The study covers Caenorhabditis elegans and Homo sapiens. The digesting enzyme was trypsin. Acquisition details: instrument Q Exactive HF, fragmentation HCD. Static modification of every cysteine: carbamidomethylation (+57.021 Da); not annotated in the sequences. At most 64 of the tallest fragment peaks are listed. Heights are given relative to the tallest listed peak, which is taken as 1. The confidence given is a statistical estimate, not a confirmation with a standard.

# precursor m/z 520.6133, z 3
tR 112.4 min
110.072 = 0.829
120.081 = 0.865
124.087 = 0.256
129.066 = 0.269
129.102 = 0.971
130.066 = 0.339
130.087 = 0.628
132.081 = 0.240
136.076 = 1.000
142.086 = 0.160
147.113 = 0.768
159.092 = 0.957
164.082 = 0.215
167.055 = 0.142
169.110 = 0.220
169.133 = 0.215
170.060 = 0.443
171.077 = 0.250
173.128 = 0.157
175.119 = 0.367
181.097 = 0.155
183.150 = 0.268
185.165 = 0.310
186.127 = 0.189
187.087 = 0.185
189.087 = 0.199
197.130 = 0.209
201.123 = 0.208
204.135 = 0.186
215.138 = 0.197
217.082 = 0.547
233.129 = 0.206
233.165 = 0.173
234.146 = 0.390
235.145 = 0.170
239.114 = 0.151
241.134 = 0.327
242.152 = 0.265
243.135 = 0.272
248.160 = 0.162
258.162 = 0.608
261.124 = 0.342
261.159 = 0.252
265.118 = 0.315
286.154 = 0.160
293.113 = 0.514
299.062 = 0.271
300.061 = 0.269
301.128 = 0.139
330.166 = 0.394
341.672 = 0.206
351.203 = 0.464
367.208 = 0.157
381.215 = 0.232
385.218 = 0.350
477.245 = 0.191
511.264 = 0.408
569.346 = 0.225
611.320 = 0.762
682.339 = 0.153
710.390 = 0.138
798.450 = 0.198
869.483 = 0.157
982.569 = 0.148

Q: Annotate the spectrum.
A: 147.113: y1 +K, 248.160: y2 +T, 385.218: y3 +H, 569.346: y5 +AI, 798.450: y7 +TQ, 869.483: y8 +A, 982.569: y9 +L, 286.154: b2 +WV, 129.102: y1-H2O, 130.087: y1-NH3, 367.208: y3-H2O, 258.162: a2, 110.072: Imm-H, 136.076: Imm-Y, 159.092: Imm-W

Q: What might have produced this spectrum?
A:
1. WVYELATQAIHTK [secure]
Likely co-fragmented peptide: TDLVPYFGK (2+), giving 204.135: y2, 217.082: b2, 330.166: b3, 351.203: y3, 611.320: y5, 710.390: y6